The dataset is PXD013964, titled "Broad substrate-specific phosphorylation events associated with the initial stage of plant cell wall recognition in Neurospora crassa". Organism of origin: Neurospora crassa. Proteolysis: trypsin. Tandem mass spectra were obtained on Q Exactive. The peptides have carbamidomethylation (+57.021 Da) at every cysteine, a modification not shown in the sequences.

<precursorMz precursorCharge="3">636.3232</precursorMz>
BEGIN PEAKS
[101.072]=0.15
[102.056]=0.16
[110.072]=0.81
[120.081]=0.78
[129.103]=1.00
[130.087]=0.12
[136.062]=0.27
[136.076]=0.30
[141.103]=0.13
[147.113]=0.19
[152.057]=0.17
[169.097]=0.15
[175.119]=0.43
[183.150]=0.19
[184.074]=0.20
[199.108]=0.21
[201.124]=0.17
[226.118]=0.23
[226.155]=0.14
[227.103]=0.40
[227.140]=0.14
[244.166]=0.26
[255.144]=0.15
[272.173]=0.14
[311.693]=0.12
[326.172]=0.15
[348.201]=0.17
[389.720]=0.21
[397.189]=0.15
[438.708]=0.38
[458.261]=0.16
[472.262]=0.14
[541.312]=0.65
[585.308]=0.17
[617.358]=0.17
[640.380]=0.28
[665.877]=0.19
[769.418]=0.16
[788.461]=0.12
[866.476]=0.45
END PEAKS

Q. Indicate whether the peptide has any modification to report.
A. Yes. On the peptide: phosphorylation on S4.

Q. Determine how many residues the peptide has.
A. A total of 16 residues.

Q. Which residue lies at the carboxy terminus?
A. The residue is arginine (R).

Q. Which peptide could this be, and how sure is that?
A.
1. RRAS(ph)LETFPEVPATPR | 99%

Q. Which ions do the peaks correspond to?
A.
175.12: y1
272.17: y2
541.31: y5
640.38: y6
769.42: y7
866.48: y8
397.19: b6^2
255.14: y2-NH3
227.14: b4-H3PO4^2
348.20: b6-H3PO4^2
438.71: b7-H2O^2
472.26: b8-H3PO4^2
585.31: b10-H3PO4^2
141.10: int(PA-CO)
169.10: int(PA)
199.11: int(TP)
227.10: int(PE)
326.17: int(PEV)
102.06: E immonium
120.08: F immonium

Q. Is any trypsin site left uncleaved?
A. Missed cleavage count: 2; located after R1 and R2.

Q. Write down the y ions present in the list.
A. y1, y2, y5, y6, y7 and y8.

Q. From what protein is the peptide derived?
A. Ysc84 actin-binding domain-containing protein (NCU08844, Q7S8X1), residues 668 to 683.

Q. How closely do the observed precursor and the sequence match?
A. The error is +0.8 ppm, given a calculated m/z of 636.3227.